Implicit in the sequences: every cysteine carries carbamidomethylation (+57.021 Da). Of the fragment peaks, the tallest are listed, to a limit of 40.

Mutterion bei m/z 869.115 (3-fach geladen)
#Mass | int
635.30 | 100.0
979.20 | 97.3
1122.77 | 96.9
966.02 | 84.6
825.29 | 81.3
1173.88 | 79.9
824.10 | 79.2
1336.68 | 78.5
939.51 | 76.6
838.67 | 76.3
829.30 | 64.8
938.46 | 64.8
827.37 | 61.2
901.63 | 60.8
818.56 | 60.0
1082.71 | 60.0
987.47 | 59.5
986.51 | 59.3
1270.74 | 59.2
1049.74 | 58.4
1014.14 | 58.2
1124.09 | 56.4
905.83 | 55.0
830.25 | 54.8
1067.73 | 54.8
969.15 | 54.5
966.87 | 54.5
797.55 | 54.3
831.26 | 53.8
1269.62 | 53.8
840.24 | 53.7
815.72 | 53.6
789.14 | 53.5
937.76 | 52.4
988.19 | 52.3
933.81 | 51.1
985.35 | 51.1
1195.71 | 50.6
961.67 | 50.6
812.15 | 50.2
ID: DVFFAGIKEESLPAFENLSIHKN, 60% or none of these, 40%
Neutral mass: 2604.323 Da
Interpreted peaks:
y11++	635.30
y7 or b22+++	825.29
y17++	985.35
y20++	1122.77
y11	1269.62
b12	1336.68

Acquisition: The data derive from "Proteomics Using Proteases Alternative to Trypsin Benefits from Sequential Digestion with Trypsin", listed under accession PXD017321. In terms of species, the sample is from Schizosaccharomyces pombe OY26. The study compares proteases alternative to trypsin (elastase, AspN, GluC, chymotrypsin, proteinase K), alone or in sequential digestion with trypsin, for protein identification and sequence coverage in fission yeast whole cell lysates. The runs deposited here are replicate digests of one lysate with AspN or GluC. The sample: strain: oy26; material: whole cell lysate; extract: in-gel digest with AspN. The proteins underwent Asp-N digestion. Note that the data were acquired on LTQ Orbitrap Elite with CID fragmentation. Fragment tolerance: 0.5 m/z.